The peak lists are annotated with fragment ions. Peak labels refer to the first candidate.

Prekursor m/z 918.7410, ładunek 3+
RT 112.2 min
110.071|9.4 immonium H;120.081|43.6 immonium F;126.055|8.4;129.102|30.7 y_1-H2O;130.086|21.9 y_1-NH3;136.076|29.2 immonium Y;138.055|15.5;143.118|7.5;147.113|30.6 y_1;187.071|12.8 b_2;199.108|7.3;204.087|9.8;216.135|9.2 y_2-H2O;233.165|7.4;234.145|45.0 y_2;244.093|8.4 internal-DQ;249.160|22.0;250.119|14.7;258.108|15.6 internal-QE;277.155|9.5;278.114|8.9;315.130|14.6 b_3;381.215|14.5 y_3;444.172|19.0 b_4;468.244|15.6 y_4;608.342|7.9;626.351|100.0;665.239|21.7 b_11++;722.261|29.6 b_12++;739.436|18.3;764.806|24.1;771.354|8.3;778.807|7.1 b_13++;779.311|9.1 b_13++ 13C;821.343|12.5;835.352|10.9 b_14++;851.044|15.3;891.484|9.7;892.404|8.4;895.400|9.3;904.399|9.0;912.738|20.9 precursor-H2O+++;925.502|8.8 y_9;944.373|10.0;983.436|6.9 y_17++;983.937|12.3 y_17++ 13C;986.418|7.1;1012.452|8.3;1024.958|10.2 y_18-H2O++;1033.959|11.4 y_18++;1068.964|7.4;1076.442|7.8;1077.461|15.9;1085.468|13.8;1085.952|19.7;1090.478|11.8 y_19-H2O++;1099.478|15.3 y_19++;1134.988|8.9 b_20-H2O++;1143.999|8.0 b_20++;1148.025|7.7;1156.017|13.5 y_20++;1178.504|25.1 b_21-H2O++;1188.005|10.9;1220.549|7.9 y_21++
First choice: ADQELMTYSHDNIIC(+57.02)GITSVSFSK with a calcium ion in place of two protons (+37.947 Da) (unlocalised)
P(correct): 90%
Protein: Guanine nucleotide-binding protein G(I)/G(S)/G(T) subunit beta-1 (GNB1, P62871) | Position in protein: 257-280 | Measured neutral mass: 2753.201 Da

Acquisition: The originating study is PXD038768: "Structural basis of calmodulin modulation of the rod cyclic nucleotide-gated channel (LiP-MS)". The sample was obtained from Bos taurus. For digestion, trypsin was used. The instrument was Orbitrap Exploris 480, and the fragmentation method was HCD.